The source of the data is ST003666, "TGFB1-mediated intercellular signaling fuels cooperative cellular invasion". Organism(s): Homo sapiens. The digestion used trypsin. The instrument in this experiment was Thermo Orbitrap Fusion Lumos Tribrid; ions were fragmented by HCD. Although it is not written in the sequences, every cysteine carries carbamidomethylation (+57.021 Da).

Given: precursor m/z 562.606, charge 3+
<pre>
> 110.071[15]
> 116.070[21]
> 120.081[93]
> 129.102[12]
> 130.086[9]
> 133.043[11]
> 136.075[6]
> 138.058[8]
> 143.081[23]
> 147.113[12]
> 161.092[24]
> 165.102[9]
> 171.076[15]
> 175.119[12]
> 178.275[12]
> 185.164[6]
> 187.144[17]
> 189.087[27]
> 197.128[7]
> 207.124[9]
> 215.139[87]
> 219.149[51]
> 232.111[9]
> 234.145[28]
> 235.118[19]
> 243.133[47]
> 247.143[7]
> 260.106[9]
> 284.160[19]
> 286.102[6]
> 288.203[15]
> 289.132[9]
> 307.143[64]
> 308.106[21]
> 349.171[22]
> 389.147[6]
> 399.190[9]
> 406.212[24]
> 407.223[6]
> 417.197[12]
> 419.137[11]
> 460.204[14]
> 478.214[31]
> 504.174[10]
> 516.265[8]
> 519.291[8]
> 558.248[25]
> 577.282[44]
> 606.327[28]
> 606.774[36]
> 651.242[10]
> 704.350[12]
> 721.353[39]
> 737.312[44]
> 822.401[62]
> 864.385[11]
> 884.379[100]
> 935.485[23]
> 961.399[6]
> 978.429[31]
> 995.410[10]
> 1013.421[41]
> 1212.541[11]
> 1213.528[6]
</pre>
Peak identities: 175.119 is y1, 288.203 is y2, 704.350 is y6, 864.385 is y7, 978.429 is y8, 558.248 is y9 2+, 1212.541 is y10, 606.774 is y10 2+, 247.143 is b2, 961.399 is y8-NH3, 219.149 is a2, 110.071 is H immonium, 120.081 is F immonium, 133.043 is C(cam) immonium
What it could be:
- FVGGIPHNCGETELR: 0.99
Formula: C72H112N22O23S
Monoisotopic mass: 1684.7991 Da
Intensity explained: 23%
Cleavages seen: 8 of 14
Order not shown by the fragments: F1-V2, G3-I5, G10-E13